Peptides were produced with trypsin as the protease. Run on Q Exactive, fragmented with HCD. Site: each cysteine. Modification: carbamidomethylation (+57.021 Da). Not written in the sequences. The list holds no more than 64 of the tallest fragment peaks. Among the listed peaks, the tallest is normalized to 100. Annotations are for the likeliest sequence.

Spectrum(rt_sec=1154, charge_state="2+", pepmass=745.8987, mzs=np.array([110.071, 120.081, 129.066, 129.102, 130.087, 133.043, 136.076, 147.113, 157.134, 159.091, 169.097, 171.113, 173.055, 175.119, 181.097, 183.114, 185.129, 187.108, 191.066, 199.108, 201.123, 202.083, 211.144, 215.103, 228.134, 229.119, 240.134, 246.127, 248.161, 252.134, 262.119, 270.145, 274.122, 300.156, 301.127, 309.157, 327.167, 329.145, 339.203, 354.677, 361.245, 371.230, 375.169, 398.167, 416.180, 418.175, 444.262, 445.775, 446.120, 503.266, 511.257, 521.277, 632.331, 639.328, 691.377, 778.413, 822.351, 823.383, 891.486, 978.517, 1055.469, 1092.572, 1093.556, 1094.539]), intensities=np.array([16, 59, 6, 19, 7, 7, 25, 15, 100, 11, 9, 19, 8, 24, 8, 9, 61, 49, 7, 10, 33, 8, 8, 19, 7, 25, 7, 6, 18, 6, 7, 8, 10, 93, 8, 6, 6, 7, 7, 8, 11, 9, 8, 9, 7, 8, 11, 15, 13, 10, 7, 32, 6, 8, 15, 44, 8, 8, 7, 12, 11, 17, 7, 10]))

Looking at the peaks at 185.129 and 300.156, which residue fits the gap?
Between the peaks lies a gap of 115.027, matching aspartate (D), for which the residue mass is 115.027.

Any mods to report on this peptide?
None to report.

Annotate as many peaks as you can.
129.102: y1-H2O; 130.087: y1-NH3; 133.043: C(cam) immonium; 147.113: y1; 157.134: a2; 171.113: GL internal; 183.114: SI-H2O internal; 185.129: b2; 187.108: DV-CO internal; 201.123: SI internal; 202.083: NS internal; 215.103: DV internal; 229.119: ID internal; 246.127: LC-CO internal; 248.161: y2; 274.122: LC internal; 300.156: b3; 329.145: DVN internal; 361.245: y3; 371.230: ISGL internal; 375.169: CLT internal; 416.180: DVNS internal; 418.175: SGLC internal; 503.266: y4-H2O; 521.277: y4; 691.377: y6; 778.413: y7; 1092.572: y10

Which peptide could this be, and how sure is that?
{"AIDVNSISGLCLTK": "confident, 99%"}

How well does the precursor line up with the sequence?
With a calculated m/z of 745.8978, the error comes to +1.2 ppm.

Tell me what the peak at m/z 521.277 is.
Assignment for m/z 521.277: y4, i.e. the last 4 residues (CLTK), charge 1+.

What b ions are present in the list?
b2 and b3.

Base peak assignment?
The peak at m/z 157.134 is assigned to a2, which represents the first 2 residues (AI), charge 1+, minus CO.